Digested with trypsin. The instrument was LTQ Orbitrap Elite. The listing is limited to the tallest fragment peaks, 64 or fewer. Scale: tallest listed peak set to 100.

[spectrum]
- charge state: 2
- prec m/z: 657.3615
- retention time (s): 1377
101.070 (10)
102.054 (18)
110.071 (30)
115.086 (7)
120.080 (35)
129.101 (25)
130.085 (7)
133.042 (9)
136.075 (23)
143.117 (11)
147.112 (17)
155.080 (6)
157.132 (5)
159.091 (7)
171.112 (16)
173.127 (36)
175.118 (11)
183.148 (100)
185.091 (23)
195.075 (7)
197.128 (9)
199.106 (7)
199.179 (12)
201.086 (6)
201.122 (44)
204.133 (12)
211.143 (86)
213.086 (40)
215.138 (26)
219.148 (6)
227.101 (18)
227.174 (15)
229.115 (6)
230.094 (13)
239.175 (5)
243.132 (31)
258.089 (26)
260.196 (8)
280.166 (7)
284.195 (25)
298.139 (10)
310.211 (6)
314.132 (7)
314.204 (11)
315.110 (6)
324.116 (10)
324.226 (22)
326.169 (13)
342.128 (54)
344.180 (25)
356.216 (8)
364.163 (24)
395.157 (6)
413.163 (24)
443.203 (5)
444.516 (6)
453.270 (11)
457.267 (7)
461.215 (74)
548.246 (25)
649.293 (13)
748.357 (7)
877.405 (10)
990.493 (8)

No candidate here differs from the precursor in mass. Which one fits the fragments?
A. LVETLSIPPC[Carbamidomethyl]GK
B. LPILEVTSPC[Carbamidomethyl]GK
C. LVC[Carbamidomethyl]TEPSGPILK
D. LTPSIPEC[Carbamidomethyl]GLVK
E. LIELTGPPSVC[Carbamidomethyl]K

LPILEVTSPC[Carbamidomethyl]GK (B).

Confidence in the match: high, 99%
Explained peaks:
Imm-E: 102.054
y1-H2O: 129.101
y1-NH3: 130.085
Imm-C(cam): 133.042
y1: 147.112
a2: 183.148
y2: 204.133
b2: 211.143
int PC[Carbamidomethyl]G: 315.110
b3: 324.226
int ILE: 356.216
y3: 364.163
y4-H2O: 443.203
int PILE: 453.270
y4: 461.215
y5: 548.246
y6: 649.293
y7: 748.357
y8: 877.405
y9: 990.493